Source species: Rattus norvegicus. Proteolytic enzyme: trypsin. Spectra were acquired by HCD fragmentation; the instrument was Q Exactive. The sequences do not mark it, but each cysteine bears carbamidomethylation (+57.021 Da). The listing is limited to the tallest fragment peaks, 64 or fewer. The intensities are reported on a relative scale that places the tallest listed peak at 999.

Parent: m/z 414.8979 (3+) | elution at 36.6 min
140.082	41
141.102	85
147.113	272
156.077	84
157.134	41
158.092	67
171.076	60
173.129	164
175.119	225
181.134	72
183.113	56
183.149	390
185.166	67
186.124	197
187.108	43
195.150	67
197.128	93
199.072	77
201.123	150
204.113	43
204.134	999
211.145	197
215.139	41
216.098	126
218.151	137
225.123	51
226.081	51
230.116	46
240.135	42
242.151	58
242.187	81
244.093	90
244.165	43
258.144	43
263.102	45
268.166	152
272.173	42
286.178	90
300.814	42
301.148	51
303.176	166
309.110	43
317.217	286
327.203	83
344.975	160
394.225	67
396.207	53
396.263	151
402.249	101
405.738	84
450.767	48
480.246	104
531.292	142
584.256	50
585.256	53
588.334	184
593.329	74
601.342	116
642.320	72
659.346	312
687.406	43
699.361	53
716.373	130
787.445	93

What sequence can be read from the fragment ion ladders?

For the precursor at m/z 414.8979 in charge state 3+, the neutral mass is 1241.672 Da.

y series, C-terminal end first, starting from the mass of water plus a proton (19.018):
y1 175.119: +156.101 = R
y2 303.176: +128.057 = Q
y3 402.249: +99.073 = V
y4 531.292: +129.043 = E
y5 659.346: +128.054 = Q
y6 787.445: +128.099 = K
Delta mass, final y ion to intact peptide (MH+): 455.23 = a gap of unknown composition

So far the sequence reads <gap 455.23>KQEVQR, with masses in place of the unread parts.

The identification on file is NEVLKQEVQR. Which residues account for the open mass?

- NEVL: calculated 455.238, observed 455.23
Its calculated mass is 1241.673 Da, and the precursor gives 1241.672.

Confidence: 0.99
Fragment assignments: 659.346 y5 | 175.119 y1 | 303.176 y2 | 531.292 y4 | 216.098 a2 | 402.249 y3 | 787.445 y6 | 244.093 b2 | 642.320 y5-NH3 | 394.225 y6 2+ | 158.092 y1-NH3 | 226.081 b2-H2O | 450.767 y7 2+